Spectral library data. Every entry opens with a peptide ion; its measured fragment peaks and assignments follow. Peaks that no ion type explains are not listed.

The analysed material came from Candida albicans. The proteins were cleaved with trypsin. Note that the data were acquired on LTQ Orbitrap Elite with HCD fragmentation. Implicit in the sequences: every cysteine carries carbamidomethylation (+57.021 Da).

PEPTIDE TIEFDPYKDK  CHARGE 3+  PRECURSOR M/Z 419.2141
102.056[106] [imm. E]
120.082[999] [imm. F]
129.103[540] [y1-H2O]
130.087[200] [y1-NH3]
136.077[251] [imm. Y]
147.114[306] [y1]
187.145[917] [a2]
215.140[147] [b2]
262.142[134] [y2]
325.681[152] [y5^2+]
390.236[143] [y3]
553.304[98] [y4]
650.355[296] [y5]
Confidence: 99%

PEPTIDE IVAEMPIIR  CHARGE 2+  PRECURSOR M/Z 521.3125
102.056[47] [imm. E]
104.054[47] [imm. M]
143.119[86] [int. VA-CO]
171.114[94] [int. VA]
173.093[100] [int. AE-CO]
175.120[238] [y1]
183.150[77] [int. PI-CO]
185.166[938] [a2]
201.088[150] [int. AE]
211.145[75] [int. PI]
213.161[349] [b2]
271.178[63] [y2-NH3]
284.199[57] [b3]
288.204[107] [y2]
300.157[53] [int. VAE]
342.185[46] [int. MPI]
481.316[113] [y4-NH3]
498.342[291] [y4]
629.384[292] [y5]
758.428[174] [y6]
829.465[999] [y7]
928.533[163] [y8]
Confidence: 99%

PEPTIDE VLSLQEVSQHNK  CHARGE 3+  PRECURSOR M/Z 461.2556
101.072[616] [imm. Q]
110.072[343] [imm. H]
129.103[431] [y1-H2O]
130.087[291] [y1-NH3]
147.114[298] [y1]
185.166[999] [a2]
213.161[253] [b2]
261.157[203] [y2]
329.183[158] [int. SLQ]
398.217[300] [y3]
476.239[188] [y8-H2O^2+]
476.734[277] [y8-NH3^2+]
613.309[417] [y5]
712.378[337] [y6]
841.421[347] [y7]
952.458[200] [y8-NH3]
969.482[184] [y8]
Confidence: 99%

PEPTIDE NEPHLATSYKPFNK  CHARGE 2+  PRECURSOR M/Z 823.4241
110.072[198] [imm. H]
120.081[115] [imm. F]
129.103[646] [y1-H2O]
136.076[97] [imm. Y]
147.114[164] [y1]
207.125[220] [int. PH-CO]
216.099[216] [a2]
226.084[100] [b2-H2O]
235.120[999] [int. PH]
244.094[266] [b2]
261.157[350] [y2]
341.147[123] [b3]
348.205[167] [int. PHL]
359.174[126] [int. PFN]
419.243[103] [int. PHLA]
478.207[325] [b4]
488.253[98] [y4-NH3]
505.280[964] [y4]
563.298[125] [a5]
591.291[186] [b5]
653.355[150] [y11^2+]
662.329[146] [b6]
693.371[108] [y12-NH3^2+]
701.881[539] [y12^2+]
984.521[184] [y8]
1055.558[361] [y9]
1168.642[251] [y10]
Confidence: 99%

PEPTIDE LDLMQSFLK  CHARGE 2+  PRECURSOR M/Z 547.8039
104.054[57] [imm. M]
120.082[999] [imm. F]
129.103[155] [y1-H2O]
130.087[113] [y1-NH3]
147.114[199] [y1]
201.125[216] [a2]
207.114[59] [int. SF-CO]
229.120[220] [b2]
235.109[87] [int. SF]
260.199[115] [y2]
342.205[53] [b3]
494.304[85] [y4]
605.334[61] [y5-NH3]
622.359[81] [y5]
753.401[137] [y6]
866.488[95] [y7]
981.515[105] [y8]
Confidence: 99%